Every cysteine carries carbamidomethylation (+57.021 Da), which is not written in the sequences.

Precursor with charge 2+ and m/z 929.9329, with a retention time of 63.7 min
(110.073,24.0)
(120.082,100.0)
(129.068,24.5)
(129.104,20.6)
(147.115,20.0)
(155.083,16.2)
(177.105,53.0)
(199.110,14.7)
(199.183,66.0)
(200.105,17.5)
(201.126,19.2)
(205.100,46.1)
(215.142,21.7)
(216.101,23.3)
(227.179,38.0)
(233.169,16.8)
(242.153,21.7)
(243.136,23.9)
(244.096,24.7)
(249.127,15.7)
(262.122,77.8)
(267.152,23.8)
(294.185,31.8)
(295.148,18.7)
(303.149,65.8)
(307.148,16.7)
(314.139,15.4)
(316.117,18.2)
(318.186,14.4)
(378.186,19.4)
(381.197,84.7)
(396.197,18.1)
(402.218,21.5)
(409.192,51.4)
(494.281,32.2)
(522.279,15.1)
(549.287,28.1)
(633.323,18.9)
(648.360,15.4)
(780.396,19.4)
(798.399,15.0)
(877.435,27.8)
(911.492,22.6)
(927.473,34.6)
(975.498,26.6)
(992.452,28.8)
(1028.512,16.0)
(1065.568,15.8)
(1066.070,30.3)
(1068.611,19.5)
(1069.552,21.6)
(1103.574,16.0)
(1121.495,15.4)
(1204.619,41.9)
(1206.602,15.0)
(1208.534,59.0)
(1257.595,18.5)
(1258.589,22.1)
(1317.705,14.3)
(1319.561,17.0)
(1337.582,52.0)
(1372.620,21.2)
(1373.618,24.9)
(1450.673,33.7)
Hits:
1. GFGFIESEDGGDVFVHF: 99%
Modifications: none; Molecular formula: C87H115N19O27; Bonds covered: 12 of 16; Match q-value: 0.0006; From protein: Cold-shock protein (RAK27_02485, A0AAW9JXU8); Species: Carnobacterium maltaromaticum; Specificity: one end was not made by the enzyme
Peak identities:
m/z 120.082: immonium F
m/z 381.197: a4
m/z 262.122: b3
m/z 303.149: y2
m/z 1208.534: y11
m/z 177.105: a2
m/z 1337.582: y12
m/z 409.192: b4
m/z 205.100: b2
m/z 1450.673: y13
m/z 494.281: a5
m/z 992.452: y9
m/z 549.287: y4
m/z 877.435: y8
m/z 110.073: immonium H
m/z 243.136: internal IE
m/z 215.142: internal IE-CO
m/z 402.218: y3
m/z 1319.561: y12-H2O
m/z 648.360: y5
m/z 1121.495: y10
m/z 522.279: b5
m/z 318.186: internal GFI

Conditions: Conditions of this sample: material: bacterial cells; medium: meat simulation medium; time: exponential growth phase. Peptides were generated by digestion with trypsin. Spectra were recorded on Q Exactive HF-X using HCD fragmentation.